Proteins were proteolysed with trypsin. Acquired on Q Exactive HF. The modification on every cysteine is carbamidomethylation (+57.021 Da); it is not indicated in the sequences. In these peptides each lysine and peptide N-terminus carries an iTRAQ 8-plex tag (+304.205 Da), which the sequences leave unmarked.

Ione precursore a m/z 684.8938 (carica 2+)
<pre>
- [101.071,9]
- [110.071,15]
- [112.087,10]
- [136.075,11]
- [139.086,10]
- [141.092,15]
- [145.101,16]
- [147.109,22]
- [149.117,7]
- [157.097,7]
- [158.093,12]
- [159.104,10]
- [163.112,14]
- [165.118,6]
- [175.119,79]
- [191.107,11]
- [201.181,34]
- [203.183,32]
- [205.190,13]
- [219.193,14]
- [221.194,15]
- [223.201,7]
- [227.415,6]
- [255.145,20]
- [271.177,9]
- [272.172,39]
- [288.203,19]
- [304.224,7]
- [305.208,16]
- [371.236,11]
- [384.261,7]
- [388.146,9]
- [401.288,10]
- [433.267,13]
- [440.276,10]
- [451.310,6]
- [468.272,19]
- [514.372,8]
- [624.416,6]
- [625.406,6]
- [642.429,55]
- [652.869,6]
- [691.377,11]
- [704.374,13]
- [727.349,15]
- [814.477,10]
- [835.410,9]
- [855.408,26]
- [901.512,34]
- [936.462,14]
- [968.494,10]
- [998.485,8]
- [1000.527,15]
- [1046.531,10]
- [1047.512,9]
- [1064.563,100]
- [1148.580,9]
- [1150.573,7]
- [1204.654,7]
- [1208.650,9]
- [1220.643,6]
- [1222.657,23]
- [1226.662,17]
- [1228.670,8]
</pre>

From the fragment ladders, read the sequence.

The uncharged mass of the precursor at m/z 684.8938 (2+) is 1367.773 Da.

y ions, from the C-terminus, starting at water plus a proton (19.018):
y1 175.119: +156.101 = R
y2 288.203: +113.084 = L/I
y3 401.288: +113.085 = L/I
y4 514.372: +113.084 = L/I
y5 642.429: +128.057 = Q
y7 814.477: +172.048 = a gap (could be D + G, in either order)
y8 901.512: +87.035 = S
Taking the last y ion from MH+ leaves 467.27 = Y with the terminal +304.21

The b ladder begins at 1.007 (a proton) and is read from the N-terminus:
b1 468.272: +467.265 = Y with the terminal +304.21
b? 727.349: +259.077 = a stretch of undetermined residues
b? 855.408: +128.059 = Q
b? 968.494: +113.086 = L/I
From the final b ion to the full peptide (MH+, water subtracted): 382.28 = a stretch of undetermined residues

That gives YS[172.048 Da]QLLLR; these steps do not settle the rest. L stands for leucine or isoleucine, which have the same mass.

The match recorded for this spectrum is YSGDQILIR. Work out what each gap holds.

The gap of 172.048 is GD, calculated 172.048.
The whole peptide comes to 1367.772 Da, against 1367.773 measured.

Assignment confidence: high
Annotation: 1064.563 b_7-NH3, 175.119 y_1, 642.429 y_5, 901.512 y_8, 855.408 b_5, 288.203 y_2, 468.272 b_1, 727.349 b_4, 158.093 y_1-NH3, 136.075 Y immonium, 968.494 b_6, 112.087 R-NH3 immonium, 401.288 y_3, 814.477 y_7, 440.276 a_1, 271.177 y_2-NH3, 388.146 int. SGDQ, 101.071 Q immonium, 514.372 y_4, 384.261 y_3-NH3, 625.406 y_5-NH3